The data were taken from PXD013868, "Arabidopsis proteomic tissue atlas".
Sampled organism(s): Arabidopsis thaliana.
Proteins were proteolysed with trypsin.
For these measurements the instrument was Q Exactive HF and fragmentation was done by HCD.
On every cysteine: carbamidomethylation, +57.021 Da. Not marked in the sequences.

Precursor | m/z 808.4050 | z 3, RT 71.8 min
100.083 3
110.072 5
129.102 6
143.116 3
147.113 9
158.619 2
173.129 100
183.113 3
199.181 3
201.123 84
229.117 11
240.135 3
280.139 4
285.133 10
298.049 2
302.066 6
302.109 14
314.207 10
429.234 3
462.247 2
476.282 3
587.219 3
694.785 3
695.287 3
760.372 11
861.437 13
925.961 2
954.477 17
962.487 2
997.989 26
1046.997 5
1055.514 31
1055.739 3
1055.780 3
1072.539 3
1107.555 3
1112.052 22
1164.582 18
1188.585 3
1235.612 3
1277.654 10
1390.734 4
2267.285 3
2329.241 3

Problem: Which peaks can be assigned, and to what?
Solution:
- 147.113: y1 +K
- 962.487: y8
- 1164.582: y10 +TT
- 1277.654: y11 +I
- 1390.734: y12 +I
- 861.437: y15(2+) +TTE
- 925.961: y16(2+) +E
- 954.477: y17(2+) +G
- 997.989: y18(2+) +S
- 1055.514: y19(2+) +D
- 1112.052: y20(2+) +L
- 201.123: b2 +SL
- 314.207: b3 +L
- 429.234: b4 +D
- 129.102: y1-H2O
- 1046.997: y19-NH3(2+)
- 183.113: b2-H2O
- 173.129: a2
- 229.117: int(LD)

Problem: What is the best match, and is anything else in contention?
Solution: SLLDSGETTEIITTDKNEETVK (0.99)

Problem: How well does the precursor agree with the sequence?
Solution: The theoretical value, m/z 808.4060, yields a relative error of -1.3 ppm.